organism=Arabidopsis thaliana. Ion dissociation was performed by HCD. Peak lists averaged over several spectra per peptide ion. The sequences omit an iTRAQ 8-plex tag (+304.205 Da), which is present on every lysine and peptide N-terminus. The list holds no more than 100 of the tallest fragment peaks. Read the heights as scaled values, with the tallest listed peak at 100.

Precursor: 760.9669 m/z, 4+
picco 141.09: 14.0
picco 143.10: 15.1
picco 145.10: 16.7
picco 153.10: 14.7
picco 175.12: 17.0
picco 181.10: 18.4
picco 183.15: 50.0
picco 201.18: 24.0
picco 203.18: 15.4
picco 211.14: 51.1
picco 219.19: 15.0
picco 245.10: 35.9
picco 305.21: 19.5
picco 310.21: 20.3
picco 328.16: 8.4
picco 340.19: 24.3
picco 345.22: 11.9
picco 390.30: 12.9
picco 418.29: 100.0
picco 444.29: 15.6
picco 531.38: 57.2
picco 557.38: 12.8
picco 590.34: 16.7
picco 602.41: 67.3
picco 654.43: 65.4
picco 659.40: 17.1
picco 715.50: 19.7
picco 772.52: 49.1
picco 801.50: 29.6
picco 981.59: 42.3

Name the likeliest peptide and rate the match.
  LIALGLPEKPLELPM(ox)FPLVLGR: 99%

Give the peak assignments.
418.29,b1
602.41,b3
654.43,y6
531.38,b2
211.14,internal LP
183.15,internal LP-28
772.52,b5
981.59,y9-64
245.10,internal PM(ox)
801.50,y7
340.19,internal LPE
310.21,internal PLV
715.50,b4
305.21,whole tag
659.40,internal PEK
175.12,y1
444.29,y4
390.30,a1
557.38,y5
345.22,y3